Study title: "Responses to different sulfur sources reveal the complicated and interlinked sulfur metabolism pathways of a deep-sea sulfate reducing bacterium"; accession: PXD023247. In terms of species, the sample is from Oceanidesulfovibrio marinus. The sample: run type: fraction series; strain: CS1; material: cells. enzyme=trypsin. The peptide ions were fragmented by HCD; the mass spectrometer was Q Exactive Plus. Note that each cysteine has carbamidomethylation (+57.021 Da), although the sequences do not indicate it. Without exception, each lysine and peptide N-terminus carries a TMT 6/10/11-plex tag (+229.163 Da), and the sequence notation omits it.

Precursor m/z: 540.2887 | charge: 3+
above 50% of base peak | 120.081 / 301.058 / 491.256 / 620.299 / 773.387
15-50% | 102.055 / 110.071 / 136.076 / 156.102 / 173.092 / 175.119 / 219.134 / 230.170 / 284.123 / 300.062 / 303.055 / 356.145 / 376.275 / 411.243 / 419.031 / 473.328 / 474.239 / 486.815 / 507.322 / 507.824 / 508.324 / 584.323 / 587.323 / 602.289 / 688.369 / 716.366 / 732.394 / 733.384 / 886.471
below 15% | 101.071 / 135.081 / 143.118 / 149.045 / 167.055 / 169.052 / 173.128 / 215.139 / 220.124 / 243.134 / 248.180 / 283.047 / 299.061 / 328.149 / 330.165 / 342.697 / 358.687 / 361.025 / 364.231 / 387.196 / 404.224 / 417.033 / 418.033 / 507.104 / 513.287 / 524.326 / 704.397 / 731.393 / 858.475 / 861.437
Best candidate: DELEGLIESTQR
Estimated confidence: 0.99
Molecular formula: C65[13C]4H116N17[15N]O26; Theoretical neutral mass: 1617.8413 Da; Mass error: +1.9 ppm; Backbone bonds with an ion: 9 of 11; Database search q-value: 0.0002; Stretches of unproven order: D1-E2, T10-Q11
Matched peaks: 175.119 -> y1, 404.224 -> y3, 491.256 -> y4, 620.299 -> y5, 733.384 -> y6, 474.239 -> b2, 587.323 -> b3, 716.366 -> b4, 773.387 -> b5, 886.471 -> b6, 387.196 -> y3-NH3, 602.289 -> y5-H2O, 688.369 -> a4, 858.475 -> a6, 330.165 -> IES internal, 101.071 -> immonium Q, 102.055 -> immonium E, 230.170 -> whole tag